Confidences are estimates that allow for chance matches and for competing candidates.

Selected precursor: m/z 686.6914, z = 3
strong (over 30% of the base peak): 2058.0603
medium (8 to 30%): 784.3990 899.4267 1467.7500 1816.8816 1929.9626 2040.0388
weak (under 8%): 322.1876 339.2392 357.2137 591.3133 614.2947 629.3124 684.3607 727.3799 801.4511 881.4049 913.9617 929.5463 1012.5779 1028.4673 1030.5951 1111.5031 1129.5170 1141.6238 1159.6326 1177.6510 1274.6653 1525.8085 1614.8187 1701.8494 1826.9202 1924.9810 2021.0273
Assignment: KLDSFPLKTEN(+0.98)GIYEFR (near certain, 99%)
Bonds covered: 13 of 16
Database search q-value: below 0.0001
Protein's organism: Chryseobacterium nematophagum
Measured neutral mass: 2057.052 Da
Order taken from the database: P6-L7, Y14-E15, F16-R17
Labelled peaks: {"y2": 322.19, "internal PLK": 339.24, "b3": 357.21, "b5": 591.31, "y4": 614.29, "y10²⁺": 629.31, "internal PLKTEN(+0.98)": 684.36, "y5": 727.38, "y6": 784.40, "b7": 801.45, "y7": 899.43, "b8": 929.55, "b9-H2O": 1012.58, "y8": 1028.47, "b9": 1030.60, "y9-H2O": 1111.50, "y9": 1129.52, "b10-H2O": 1141.62, "b10": 1159.63, "b11": 1274.67, "y12": 1467.75, "y13": 1614.82, "y14": 1701.85, "y15": 1816.88, "y16": 1929.96, "p": 2058.06}

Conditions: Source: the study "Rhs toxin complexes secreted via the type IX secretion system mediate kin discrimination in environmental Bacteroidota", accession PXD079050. Sample origin: Chryseobacterium nematophagum. The sample: material: culture supernatant (secreted proteins); genotype: wild type; time: overnight culture; extract: TCA precipitation. The proteins underwent trypsin digestion. MS/MS acquired on timsTOF HT.